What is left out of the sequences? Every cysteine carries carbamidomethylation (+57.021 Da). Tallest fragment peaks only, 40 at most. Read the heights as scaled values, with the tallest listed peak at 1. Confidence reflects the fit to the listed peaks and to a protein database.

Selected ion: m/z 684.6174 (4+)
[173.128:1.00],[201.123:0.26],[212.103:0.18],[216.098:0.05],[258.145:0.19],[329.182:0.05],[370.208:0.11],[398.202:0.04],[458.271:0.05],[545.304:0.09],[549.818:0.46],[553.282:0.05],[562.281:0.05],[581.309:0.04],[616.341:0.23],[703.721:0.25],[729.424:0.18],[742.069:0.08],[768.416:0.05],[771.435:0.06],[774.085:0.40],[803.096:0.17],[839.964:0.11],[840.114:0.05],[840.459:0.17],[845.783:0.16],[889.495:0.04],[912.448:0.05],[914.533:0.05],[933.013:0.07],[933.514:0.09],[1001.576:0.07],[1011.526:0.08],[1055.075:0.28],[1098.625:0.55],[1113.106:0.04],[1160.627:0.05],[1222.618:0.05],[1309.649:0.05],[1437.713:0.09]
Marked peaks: 458.271 = y4, 545.304 = y5 +S, 616.341 = y6 +A, 729.424 = y7 +I, 914.533 = y9 +GK, 1001.576 = y10 +S, 1098.625 = y11 +P, 549.818 = y11++, 771.435 = y16++, 839.964 = y17++ +H, 889.495 = y18++ +V, 933.013 = y19++ +S, 1055.075 = y21++ +PF, 703.721 = y21+++, 1160.627 = y23++ +PN, 774.085 = y23+++, 803.096 = y24+++ +S, 845.783 = y26+++ +GA, 201.123 = b2 +SI, 258.145 = b3 +G, 329.182 = b4 +A, 398.202 = b5-H2O, 173.128 = a2, 212.103 = PN internal, 216.098 = GAS internal, 370.208 = PSGK internal, 840.459 = y17++ iso1, 933.514 = y19++ iso1
Proposed peptide: SIGASPNPFSVHTATAVPSGKIASPVSR - 99%
PTMs: none | Precursor mass error: +0.1 ppm | Backbone bonds with an ion: 16 of 27 | From protein: DNA polymerase alpha catalytic subunit (POLA1, P09884) | Residues: 186-213 | Precursor neutral mass: 2734.440 Da | Residues the ladder does not order: S1-I2, P6-N7, P8-F9, T13-V17, G20-K21, P25-R28

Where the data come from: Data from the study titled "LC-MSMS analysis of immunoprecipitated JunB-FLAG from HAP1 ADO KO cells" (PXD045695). Source organism: Homo sapiens. Conditions of this sample: strain: HAP1; material: cells; genotype: ADO knockout, transfected with JUNB-FLAG plasmid; health: chronic myelogenous leukemia derived cell line; treatment: non-targeting control siRNA; dose: 25 nM siRNA; medium: IMDM; extract: JUNB-FLAG immunoprecipitation (Flag-Trap), Arg-C digest. Fragmentation was carried out by HCD, with Orbitrap Eclipse as the instrument.